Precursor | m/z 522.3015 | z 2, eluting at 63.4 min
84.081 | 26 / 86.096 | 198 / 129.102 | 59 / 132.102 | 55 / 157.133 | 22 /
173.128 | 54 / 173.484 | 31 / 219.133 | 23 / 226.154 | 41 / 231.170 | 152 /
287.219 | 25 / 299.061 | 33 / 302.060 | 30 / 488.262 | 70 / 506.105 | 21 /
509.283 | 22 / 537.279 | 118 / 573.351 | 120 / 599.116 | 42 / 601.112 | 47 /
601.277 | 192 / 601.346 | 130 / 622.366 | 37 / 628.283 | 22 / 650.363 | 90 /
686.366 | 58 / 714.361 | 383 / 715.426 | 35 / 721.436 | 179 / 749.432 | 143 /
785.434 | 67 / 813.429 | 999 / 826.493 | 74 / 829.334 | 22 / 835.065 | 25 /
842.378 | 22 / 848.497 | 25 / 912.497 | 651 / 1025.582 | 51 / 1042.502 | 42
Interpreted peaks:
y1 +L	132.102
y2 +V	231.170
b5	601.277
b6 +I	714.361
b7 +V	813.429
b8 +V	912.497
b5-64	537.279
b6-64	650.363
b7-64	749.432
b8-64	848.497
a6	686.366
a7	785.434
Imm-L/I	86.096
Likeliest peptide: RM(ox)PAEIVVL
Confidence in the match: very likely
Not ruled out: none in contention
Mods: oxidation on M2 | Intensity explained: 71% | Bond coverage: 4 of 8 | Source protein: Spindlin interactor and repressor of chromatin-binding protein (SPINDOC, Q9BUA3) | Location: 170-178 | Taxon: Homo sapiens | Precursor neutral mass: 1042.588 Da | Residues whose order the peaks leave open: R1-E5

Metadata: Material from Homo sapiens was analysed. Recorded for this sample: run type: fraction series; strain: SK-N-MC expressing HLA-A*02:01; material: cells; health: Ewing sarcoma; treatment: untreated; extract: HLA class I peptides (bb7.2 immunoprecipitation); fraction: 8. The workflow contained no protease digestion step. The mass spectrometer used for acquisition was Orbitrap Fusion.